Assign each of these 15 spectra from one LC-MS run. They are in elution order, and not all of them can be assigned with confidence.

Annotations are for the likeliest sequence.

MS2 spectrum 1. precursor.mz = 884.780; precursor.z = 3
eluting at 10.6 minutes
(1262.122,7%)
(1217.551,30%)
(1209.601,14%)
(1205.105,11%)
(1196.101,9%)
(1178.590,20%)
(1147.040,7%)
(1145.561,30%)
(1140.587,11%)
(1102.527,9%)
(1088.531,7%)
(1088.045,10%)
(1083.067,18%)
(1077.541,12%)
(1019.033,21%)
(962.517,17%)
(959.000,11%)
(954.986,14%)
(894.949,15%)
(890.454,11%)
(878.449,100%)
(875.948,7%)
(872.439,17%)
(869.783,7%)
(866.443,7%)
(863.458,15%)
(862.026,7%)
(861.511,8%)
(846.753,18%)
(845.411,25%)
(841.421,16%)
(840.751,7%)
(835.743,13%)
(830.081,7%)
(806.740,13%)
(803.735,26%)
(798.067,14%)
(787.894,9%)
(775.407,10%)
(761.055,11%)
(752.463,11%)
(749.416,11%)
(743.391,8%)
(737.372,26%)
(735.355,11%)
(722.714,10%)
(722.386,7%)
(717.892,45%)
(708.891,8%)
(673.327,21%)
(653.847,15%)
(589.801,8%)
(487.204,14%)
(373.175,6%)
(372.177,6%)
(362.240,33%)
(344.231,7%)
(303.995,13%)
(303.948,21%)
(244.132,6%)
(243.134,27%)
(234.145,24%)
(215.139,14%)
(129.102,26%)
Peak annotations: y2 = 244.132, y3 = 373.175, y22^2 = 1209.601, b9 = 962.517, b10 = 1077.541, b21^2 = 1140.587, b22^2 = 1205.105, y1-H2O = 129.102, y6-H2O = 743.391, y7-H2O = 872.439, b22-H2O^2 = 1196.101, prec-CH4SO^3 = 863.458
Call: FSIVGTRSNDPVAYALAEM(ox)LKEN(-nh3)K
Certainty: 25%
Not ruled out: LEEATAARAVAFAAASRGEC(cam)TETLR at M+1, probability 15%
Precursor neutral mass: 2651.318 Da

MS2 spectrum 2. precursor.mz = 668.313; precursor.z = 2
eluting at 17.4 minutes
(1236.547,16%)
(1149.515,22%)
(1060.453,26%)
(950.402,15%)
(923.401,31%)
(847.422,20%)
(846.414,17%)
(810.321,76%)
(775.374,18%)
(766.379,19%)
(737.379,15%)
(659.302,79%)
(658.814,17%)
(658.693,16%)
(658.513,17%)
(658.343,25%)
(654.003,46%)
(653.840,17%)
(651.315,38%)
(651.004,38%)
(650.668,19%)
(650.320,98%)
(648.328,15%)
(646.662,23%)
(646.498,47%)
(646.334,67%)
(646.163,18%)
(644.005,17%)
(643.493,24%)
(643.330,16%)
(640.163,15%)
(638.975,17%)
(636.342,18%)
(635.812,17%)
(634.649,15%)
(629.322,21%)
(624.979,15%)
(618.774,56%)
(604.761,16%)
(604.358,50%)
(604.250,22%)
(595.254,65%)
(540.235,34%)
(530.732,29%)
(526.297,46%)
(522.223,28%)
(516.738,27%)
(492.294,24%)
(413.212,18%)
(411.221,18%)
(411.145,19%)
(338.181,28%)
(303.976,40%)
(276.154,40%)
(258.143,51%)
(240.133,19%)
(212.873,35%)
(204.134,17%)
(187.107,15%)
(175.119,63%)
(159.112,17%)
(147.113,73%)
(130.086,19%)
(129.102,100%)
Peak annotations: y1 = 147.113, y2 = 276.154, y3 = 413.212, y4 = 526.297, y10 = 1149.515, y11 = 1236.547, y11^2 = 618.774, b2 = 187.107, b4 = 411.145, b8 = 810.321, b9 = 923.401, b10 = 1060.453, b10^2 = 530.732, b11^2 = 595.254, y1-H2O = 129.102, y1-NH3 = 130.086, y2-H2O = 258.143, b10-NH3^2 = 522.223, a2 = 159.112, prec-H2O^2 = 659.302
Call: VSSDNVADLHEK with a sodium ion in place of a proton (+21.982 Da) (unlocalised)
Certainty: 90%
Source protein: Proteasome subunit beta type-5 (PSMB5, P28074); Precursor neutral mass: 1334.611 Da

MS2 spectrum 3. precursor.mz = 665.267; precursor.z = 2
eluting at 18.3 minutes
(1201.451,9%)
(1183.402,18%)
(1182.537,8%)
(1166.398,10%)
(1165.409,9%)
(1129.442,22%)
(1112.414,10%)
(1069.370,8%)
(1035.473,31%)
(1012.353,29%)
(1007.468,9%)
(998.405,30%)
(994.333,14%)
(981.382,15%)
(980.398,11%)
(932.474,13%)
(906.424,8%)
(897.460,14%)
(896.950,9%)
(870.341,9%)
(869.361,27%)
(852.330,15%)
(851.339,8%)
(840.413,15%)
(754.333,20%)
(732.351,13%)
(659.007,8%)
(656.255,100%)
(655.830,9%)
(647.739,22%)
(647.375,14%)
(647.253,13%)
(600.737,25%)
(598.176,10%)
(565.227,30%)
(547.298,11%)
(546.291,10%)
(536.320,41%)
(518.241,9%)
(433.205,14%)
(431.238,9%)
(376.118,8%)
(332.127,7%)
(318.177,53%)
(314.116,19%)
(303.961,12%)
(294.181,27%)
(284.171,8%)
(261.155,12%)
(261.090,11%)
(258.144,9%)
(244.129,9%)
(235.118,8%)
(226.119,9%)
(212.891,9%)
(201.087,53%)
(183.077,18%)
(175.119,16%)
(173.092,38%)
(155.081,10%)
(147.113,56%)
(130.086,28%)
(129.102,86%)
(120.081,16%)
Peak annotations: y1 = 147.113, y2 = 261.155, y3 = 318.177, y4 = 433.205, y5 = 546.291, y7 = 732.351, y9 = 998.405, y10 = 1129.442, y10^2 = 565.227, y11^2 = 600.737, b2 = 201.087, b3 = 332.127, b5 = 598.176, b9 = 1012.353, b10 = 1069.370, b11 = 1183.402, y1-H2O = 129.102, y1-NH3 = 130.086, y2-NH3 = 244.129, y9-H2O = 980.398, y9-NH3 = 981.382, y10-NH3 = 1112.414, b2-H2O = 183.077, b3-H2O = 314.116, b9-H2O = 994.333, b11-H2O = 1165.409, b11-NH3 = 1166.398, a2 = 173.092, prec-H2O^2 = 656.255
Call: EAMEDGEIDGNK plus a sodium ion in place of a proton (+21.982 Da), site not determined
Certainty: 90%
Source protein: Nucleolin (NCL, P19338); Precursor neutral mass: 1328.519 Da

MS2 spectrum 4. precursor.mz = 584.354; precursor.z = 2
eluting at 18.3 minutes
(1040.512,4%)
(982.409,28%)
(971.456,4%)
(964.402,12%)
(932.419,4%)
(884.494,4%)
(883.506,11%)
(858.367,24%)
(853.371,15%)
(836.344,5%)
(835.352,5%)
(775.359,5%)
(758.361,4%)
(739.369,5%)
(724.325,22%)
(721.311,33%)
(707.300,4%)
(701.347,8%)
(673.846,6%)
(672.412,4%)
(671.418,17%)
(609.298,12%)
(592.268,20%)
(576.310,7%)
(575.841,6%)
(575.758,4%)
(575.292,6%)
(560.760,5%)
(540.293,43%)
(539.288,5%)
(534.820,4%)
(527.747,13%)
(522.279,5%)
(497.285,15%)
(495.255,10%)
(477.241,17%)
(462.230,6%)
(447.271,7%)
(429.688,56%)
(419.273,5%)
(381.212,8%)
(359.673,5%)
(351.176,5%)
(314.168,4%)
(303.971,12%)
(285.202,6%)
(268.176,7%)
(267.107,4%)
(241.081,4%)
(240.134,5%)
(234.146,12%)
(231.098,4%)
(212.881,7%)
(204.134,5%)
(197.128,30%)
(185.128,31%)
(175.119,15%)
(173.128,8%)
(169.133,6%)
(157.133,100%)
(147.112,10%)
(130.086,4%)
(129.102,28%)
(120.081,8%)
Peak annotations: y1 = 175.119, y6 = 671.418, y8 = 883.506, b2 = 285.202, b4 = 497.285, b2-NH3 = 268.176, prec-NH3^2 = 575.841
Call: KRPN(deam)NLVIGR
Certainty: 35%
Precursor neutral mass: 1166.693 Da

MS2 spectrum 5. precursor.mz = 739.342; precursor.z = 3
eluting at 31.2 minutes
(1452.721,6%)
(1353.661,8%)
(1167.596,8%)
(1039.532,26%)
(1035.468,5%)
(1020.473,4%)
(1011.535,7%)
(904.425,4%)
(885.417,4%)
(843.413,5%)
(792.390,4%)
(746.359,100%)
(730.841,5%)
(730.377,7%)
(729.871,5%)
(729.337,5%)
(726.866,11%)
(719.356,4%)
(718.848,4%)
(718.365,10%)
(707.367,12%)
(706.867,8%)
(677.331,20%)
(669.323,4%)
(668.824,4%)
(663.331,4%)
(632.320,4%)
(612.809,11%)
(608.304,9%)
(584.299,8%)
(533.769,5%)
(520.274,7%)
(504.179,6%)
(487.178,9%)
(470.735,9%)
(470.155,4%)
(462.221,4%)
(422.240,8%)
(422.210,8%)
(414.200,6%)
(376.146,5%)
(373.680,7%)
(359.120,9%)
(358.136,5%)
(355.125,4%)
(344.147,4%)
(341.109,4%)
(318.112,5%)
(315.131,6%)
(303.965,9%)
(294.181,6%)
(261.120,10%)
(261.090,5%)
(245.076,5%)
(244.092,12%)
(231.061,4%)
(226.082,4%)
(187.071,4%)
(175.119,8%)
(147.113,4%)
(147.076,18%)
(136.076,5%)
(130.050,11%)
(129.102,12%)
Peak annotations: y1 = 147.076, y2 = 261.120, y3 = 376.146, b5 = 632.320, b6 = 746.359, b6^2 = 373.680, b7 = 843.413, b7^2 = 422.210, b8^2 = 470.735, b9 = 1039.532, b9^2 = 520.274, b10 = 1167.596, b10^2 = 584.299, b11^2 = 612.809, b12 = 1353.661, b12^2 = 677.331, b13 = 1452.721, b13^2 = 726.866, b14^2 = 792.390, b16^2 = 885.417, b19^2 = 1035.468, y1-NH3 = 130.050, y2-NH3 = 244.092, y3-H2O = 358.136, y3-NH3 = 359.120, y5-NH3 = 487.178, b6-NH3 = 729.337, b8-NH3^2 = 462.221, b12-NH3^2 = 668.824, a6 = 718.365, a9 = 1011.535, GE internal = 187.071, ME internal = 261.090, PPV internal = 294.181, QGE internal = 315.131, MEG internal = 318.112, VQGE internal = 414.200, PPVQ internal = 422.240, PPVQGE internal = 608.304, Imm-Y = 136.076, b12-NH3^2 13C = 669.323
Call: RPQYSNPPVQGEVMEGADNQ
Certainty: 99%
PTMs: none; Source protein: Y-box-binding protein 1 (YBX1, P67809); Precursor neutral mass: 2215.004 Da; Termini: one end was not made by the enzyme

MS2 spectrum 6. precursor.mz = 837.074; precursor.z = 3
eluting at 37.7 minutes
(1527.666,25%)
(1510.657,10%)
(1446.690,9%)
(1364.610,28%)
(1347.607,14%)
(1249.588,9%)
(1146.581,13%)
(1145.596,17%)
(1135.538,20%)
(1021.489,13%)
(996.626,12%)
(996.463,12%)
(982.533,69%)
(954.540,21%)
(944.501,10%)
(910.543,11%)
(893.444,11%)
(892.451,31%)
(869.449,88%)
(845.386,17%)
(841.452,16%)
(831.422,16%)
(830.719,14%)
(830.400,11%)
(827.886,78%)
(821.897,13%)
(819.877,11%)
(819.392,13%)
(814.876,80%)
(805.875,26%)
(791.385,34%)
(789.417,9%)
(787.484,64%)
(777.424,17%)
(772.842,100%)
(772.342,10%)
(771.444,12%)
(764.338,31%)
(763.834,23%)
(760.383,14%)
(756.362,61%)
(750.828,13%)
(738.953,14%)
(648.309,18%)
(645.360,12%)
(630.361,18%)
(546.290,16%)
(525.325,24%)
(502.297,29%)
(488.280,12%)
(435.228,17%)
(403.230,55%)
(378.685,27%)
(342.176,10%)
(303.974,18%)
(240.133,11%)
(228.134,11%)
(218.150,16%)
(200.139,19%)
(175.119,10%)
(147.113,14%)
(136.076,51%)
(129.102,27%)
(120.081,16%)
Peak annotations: y1 = 147.113, y2 = 218.150, y4 = 403.230, y5 = 502.297, y6 = 630.361, y7 = 777.424, y8 = 892.451, y9 = 1021.489, y10 = 1135.538, y11 = 1249.588, y12 = 1364.610, y13 = 1527.666, y13^2 = 764.338, b7 = 756.362, b7^2 = 378.685, b8 = 869.449, b8^2 = 435.228, b9 = 982.533, b10 = 1145.596, y1-H2O = 129.102, y2-H2O = 200.139, y13-NH3 = 1510.657, a8 = 841.452, a9 = 954.540, QV internal = 228.134, Imm-F = 120.081, Imm-Y = 136.076
Call: TSRPENAIIYN(deam)NNEDFQVGQAK
Certainty: 70%
Not ruled out: TSRPENAIIYNN(deam)NEDFQVGQAK, probability 25%
Source protein: Transketolase (TKT, P29401); Precursor neutral mass: 2508.200 Da

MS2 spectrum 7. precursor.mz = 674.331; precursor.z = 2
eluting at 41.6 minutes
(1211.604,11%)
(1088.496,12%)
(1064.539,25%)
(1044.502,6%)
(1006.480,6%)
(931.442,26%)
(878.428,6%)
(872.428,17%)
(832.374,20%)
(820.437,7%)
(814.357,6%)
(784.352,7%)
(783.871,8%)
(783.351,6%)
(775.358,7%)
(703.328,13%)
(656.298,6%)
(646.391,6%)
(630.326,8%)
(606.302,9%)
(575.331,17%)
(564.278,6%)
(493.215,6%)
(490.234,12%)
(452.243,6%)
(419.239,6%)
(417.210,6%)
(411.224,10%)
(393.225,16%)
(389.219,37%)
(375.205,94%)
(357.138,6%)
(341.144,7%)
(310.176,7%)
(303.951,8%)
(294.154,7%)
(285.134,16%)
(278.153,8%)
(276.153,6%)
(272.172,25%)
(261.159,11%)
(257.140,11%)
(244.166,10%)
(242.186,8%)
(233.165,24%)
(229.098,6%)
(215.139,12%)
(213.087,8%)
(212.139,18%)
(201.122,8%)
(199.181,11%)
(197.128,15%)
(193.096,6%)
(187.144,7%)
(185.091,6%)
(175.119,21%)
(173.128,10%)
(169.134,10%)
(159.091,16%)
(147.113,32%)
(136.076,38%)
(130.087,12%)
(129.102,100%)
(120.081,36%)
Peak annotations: y1 = 147.113, y2 = 310.176, y3 = 411.224, y5 = 703.328, y6 = 832.374, y7 = 931.442, b4 = 417.210, y1-H2O = 129.102, y1-NH3 = 130.087, y6-H2O = 814.357, a2 = 193.096, a4 = 389.219, Imm-Y = 136.076
Call: GYT(-h2o)LVEYETYK
Certainty: 85%
PTMs: dehydration on T3; Source protein: RNA-binding protein 8A (RBM8A, Q9Y5S9); Precursor neutral mass: 1346.647 Da

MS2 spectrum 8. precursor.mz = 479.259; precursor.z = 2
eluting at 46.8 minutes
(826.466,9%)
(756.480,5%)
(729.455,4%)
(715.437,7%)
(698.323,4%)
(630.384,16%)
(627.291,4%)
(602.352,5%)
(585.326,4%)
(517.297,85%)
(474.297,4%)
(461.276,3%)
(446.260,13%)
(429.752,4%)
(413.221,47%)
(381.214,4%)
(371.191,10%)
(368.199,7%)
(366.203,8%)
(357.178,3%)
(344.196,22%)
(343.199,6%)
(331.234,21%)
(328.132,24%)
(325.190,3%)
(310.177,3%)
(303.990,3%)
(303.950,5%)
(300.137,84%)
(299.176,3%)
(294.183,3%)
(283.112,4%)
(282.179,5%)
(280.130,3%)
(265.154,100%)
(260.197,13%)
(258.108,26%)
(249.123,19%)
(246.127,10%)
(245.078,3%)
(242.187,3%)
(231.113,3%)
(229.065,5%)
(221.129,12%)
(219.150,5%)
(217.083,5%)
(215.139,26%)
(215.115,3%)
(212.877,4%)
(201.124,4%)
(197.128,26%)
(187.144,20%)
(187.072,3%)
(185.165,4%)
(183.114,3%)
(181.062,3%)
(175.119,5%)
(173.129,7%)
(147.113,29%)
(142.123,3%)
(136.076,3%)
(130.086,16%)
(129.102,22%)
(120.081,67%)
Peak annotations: y1 = 147.113, y2 = 260.197, y3 = 331.234, y4 = 446.260, y5 = 517.297, y6 = 630.384, y7 = 729.455, y8 = 826.466, b2 = 229.065, b3 = 328.132, b7 = 698.323, y1-H2O = 129.102, y1-NH3 = 130.086, y2-H2O = 242.187, a3 = 300.137, ADA internal = 258.108, N(-nh3)VL internal = 310.177, LADA internal = 371.191, N(-nh3)VLA internal = 381.214
Call: MN(-nh3)VLADALK
Certainty: 75%
Precursor neutral mass: 956.503 Da

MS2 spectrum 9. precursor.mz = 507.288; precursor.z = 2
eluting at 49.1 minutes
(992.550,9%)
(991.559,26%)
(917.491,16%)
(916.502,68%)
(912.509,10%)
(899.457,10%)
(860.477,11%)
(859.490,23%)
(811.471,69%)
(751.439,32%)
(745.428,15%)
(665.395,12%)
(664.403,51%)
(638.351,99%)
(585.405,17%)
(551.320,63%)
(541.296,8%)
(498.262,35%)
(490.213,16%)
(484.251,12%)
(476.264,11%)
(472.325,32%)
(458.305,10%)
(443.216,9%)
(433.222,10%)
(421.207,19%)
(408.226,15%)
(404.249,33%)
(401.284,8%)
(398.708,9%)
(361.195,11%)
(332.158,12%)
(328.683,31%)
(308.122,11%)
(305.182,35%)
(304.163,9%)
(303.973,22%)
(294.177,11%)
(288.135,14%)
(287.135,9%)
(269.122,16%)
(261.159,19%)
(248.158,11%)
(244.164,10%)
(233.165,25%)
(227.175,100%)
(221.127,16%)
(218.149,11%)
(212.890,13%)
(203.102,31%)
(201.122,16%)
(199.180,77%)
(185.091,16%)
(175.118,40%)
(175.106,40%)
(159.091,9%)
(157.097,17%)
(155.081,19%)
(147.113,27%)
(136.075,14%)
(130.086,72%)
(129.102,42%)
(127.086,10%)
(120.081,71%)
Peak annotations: y1 = 175.118, y3 = 401.284, y4 = 472.325, y5 = 585.405, y6 = 745.428, y7 = 859.490, y8 = 916.502, b2 = 155.081, b3 = 269.122, a2 = 127.086
Call: PGNC(cam)LAILR
Certainty: 90%
PTMs: carbamidomethylation on C4; Source protein: Kelch-like protein 41 (KLHL41, O60662); Precursor neutral mass: 1012.561 Da; Termini: one end was not made by the enzyme

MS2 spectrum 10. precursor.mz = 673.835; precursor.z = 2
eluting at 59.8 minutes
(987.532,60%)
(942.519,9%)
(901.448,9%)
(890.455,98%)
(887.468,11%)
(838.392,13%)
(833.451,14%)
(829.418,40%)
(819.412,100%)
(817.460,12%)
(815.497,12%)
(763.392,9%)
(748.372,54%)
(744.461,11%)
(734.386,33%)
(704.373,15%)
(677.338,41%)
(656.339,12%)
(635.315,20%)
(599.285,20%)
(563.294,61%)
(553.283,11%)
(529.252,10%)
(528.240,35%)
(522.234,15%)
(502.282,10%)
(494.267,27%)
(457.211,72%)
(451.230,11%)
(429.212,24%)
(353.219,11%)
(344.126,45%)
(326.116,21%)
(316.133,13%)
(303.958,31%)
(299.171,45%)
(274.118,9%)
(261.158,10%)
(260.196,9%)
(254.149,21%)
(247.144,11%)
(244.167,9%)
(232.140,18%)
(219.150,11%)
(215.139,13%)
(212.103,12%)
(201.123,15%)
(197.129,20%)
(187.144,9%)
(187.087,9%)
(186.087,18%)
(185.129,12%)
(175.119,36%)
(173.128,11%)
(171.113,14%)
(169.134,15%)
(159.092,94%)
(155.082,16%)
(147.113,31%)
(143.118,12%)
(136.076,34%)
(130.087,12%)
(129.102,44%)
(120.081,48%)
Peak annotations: y1 = 175.119, y2 = 232.140, y5 = 563.294, y6 = 677.338, y7 = 748.372, y8 = 819.412, y9 = 890.455, b3 = 344.126, b4 = 457.211, b5 = 528.240, b6 = 599.285, b3-H2O = 326.116, a3 = 316.133, SI-CO internal = 173.128, LA internal = 185.129, AN internal = 186.087, SI internal = 201.123, NP internal = 212.103, Imm-Y = 136.076
Call: C(pyrocam)SILAAANPAYGR
Certainty: 70%
Precursor neutral mass: 1345.655 Da

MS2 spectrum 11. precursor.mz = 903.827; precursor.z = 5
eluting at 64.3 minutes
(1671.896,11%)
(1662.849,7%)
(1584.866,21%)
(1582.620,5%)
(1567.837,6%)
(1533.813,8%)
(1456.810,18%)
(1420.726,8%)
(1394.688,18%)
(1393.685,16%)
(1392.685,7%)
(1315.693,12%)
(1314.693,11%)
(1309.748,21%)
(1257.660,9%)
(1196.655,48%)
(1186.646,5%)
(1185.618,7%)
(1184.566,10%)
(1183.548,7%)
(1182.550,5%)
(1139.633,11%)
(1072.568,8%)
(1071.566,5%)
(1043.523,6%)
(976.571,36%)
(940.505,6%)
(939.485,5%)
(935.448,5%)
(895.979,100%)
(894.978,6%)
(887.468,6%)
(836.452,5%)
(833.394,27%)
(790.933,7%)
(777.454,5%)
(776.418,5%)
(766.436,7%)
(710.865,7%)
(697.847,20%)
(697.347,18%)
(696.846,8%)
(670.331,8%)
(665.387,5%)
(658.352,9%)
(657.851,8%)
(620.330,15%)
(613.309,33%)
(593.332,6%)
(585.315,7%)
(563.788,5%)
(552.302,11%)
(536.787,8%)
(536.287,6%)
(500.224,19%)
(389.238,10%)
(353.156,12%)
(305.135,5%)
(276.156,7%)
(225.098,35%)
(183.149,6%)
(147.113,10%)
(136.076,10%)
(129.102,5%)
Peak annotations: no ion series assigned
Call: no confident match
Precursor neutral mass: 4514.099 Da

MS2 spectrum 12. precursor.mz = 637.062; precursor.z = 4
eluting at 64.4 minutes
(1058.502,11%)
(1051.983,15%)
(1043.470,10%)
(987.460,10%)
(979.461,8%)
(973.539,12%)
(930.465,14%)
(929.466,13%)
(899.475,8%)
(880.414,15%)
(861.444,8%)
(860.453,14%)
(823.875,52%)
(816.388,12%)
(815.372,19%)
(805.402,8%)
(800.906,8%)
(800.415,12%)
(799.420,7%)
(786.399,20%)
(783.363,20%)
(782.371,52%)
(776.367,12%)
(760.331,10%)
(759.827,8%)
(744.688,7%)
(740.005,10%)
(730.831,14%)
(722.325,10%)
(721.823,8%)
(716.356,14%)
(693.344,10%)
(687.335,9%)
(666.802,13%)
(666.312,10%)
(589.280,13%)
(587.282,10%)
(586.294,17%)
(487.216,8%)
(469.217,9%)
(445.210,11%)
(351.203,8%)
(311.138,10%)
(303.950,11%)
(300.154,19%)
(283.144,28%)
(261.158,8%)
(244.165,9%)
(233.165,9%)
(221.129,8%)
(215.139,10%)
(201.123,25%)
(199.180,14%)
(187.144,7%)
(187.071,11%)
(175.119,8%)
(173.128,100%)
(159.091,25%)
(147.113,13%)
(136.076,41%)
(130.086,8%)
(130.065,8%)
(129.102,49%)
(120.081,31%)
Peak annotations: y1 = 147.113, y3 = 351.203, y7 = 816.388, y12^2 = 730.831, y13^2 = 823.875, y14^2 = 880.414, y14^3 = 587.282, y16^2 = 987.460, y17^2 = 1051.983, y20^3 = 782.371, b2 = 201.123, b7 = 687.335, b8 = 786.399, b9 = 899.475, y1-H2O = 129.102, y1-NH3 = 130.086, y5-H2O^2 = 300.154, y12-H2O^2 = 721.823, y12-NH3^2 = 722.325, y17-NH3^2 = 1043.470, a2 = 173.128, Imm-F = 120.081, Imm-W = 159.091
Call: TVGGKEDVIWELLNHAQEHFGK and a calcium ion in place of two protons (+37.947 Da), position not fixed by the fragments
Certainty: 40%
Precursor neutral mass: 2544.219 Da

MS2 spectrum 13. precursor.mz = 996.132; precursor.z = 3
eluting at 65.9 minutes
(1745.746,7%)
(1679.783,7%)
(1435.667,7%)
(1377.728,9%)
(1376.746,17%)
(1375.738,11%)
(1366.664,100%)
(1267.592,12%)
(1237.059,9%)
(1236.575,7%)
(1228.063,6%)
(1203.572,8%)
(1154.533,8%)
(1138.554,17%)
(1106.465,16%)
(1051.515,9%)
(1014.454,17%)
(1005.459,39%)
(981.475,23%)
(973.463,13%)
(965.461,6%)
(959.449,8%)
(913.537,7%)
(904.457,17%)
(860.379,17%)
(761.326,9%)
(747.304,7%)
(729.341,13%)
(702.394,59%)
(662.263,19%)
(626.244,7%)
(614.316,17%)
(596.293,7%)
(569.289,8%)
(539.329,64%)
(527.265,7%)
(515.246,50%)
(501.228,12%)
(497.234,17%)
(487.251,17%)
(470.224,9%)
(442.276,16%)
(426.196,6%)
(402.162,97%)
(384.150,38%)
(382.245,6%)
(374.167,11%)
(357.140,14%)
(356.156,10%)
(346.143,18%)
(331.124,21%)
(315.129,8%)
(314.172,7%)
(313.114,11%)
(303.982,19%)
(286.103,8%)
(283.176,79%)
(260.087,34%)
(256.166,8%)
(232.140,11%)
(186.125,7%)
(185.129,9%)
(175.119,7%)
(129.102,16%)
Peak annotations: y1 = 175.119, y2 = 232.140, y4 = 442.276, y5 = 539.329, y6 = 702.394, y8 = 904.457, y9 = 1051.515, y10 = 1138.554, y11 = 1267.592, y12 = 1366.664, y15 = 1745.746, y18^2 = 1014.454, y22^2 = 1236.575, b3 = 260.087, b4 = 331.124, b5 = 402.162, b6 = 515.246, b7 = 614.316, b8 = 729.341, b9 = 860.379, b10 = 959.449, y18-H2O^2 = 1005.459, y22-NH3^2 = 1228.063, b4-H2O = 313.114, b5-H2O = 384.150, b6-H2O = 497.234, a5 = 374.167, a6 = 487.251, AI internal = 185.129, GK internal = 186.125, AAI internal = 256.166, PGK internal = 283.176, GDAA internal = 315.129, VDM internal = 346.143, VPGK internal = 382.245, PGKPMC(triox) internal = 662.263
Call: SGDAAIVDMVPGKPMC(triox)VESFSDYPPLGR
Certainty: 85%
PTMs: trioxidation on C16; Precursor neutral mass: 2985.374 Da

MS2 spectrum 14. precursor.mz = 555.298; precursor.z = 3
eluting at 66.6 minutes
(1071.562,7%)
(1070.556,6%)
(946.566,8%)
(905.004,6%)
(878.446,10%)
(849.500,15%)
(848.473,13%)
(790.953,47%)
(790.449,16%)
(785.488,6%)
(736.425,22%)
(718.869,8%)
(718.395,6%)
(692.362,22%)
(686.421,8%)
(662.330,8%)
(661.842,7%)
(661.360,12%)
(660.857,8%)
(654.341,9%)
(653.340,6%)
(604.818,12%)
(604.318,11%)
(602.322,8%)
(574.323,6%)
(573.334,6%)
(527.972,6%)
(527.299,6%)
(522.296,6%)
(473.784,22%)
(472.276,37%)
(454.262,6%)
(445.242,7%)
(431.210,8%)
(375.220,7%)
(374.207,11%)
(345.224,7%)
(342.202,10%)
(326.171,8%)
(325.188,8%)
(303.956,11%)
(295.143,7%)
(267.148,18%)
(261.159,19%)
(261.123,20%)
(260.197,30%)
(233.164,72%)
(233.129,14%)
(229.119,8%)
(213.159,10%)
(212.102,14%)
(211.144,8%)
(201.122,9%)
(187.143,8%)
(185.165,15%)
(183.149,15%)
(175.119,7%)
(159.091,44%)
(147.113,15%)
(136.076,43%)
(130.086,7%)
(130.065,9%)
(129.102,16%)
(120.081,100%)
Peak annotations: y1 = 147.113, y2 = 260.197, y3 = 375.220, y4 = 472.276, y6 = 692.362, y7 = 878.446, y11^2 = 661.842, b2 = 213.159, b3 = 342.202, b5 = 602.322, y1-H2O = 129.102, y1-NH3 = 130.086, y7-NH3^2 = 431.210, a2 = 185.165, a5 = 574.323, VEP internal = 326.171, PYI internal = 374.207, PYIA internal = 445.242, Imm-Y = 136.076, Imm-W = 159.091
Call: IVEPYIAWGYPN(deam)LK
Certainty: 99%
PTMs: deamidation on N12; Source protein: Large ribosomal subunit protein uL30 (RPL7, P18124); Precursor neutral mass: 1662.872 Da

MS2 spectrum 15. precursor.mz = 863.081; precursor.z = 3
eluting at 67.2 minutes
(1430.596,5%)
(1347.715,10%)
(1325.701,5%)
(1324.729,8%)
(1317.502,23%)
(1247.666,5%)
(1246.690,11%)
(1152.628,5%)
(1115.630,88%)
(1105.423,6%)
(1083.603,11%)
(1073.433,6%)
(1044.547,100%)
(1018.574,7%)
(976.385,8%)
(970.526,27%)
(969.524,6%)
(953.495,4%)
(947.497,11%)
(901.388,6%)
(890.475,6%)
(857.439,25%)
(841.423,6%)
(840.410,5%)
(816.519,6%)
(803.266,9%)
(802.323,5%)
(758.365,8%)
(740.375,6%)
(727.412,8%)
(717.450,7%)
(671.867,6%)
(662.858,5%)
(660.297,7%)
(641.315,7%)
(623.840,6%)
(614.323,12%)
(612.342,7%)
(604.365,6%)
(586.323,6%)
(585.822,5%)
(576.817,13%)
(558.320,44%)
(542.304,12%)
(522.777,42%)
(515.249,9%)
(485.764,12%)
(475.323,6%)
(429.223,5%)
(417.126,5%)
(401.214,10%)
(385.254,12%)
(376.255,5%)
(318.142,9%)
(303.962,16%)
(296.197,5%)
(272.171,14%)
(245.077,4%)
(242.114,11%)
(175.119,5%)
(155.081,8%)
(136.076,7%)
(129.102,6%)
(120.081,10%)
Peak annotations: y1 = 175.119, y2 = 272.171, y3 = 385.254, y5 = 614.323, y6 = 727.412, y7 = 890.475, y8 = 947.497, y9 = 1044.547, y9^2 = 522.777, b6 = 515.249, b9 = 802.323, b10 = 901.388, b12 = 1073.433, b14 = 1317.502, b15 = 1430.596, PGY internal = 318.142, GDED internal = 417.126, PGYLND internal = 660.297, Imm-Y = 136.076
Call: TGAGEVN(deam)GDVGDEDLLPGYLNDIPR
Certainty: 95%
PTMs: deamidation on N7; Source protein: Kelch-like protein 41 (KLHL41, O60662); Precursor neutral mass: 2586.221 Da

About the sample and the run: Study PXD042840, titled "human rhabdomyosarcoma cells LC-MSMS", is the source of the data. The sample was obtained from Homo sapiens. Sample details: strain: RD cell line; EV-A71 strain H; material: cells; medium: DMEM with 2% FBS; treatment: EV-A71 infection + Pien Tze Huang; dose: 20 µg/mL Pien Tze Huang; MOI 0.01; time: 24 h. Cleaved with trypsin. Fragmentation: HCD; instrument: Q Exactive HF.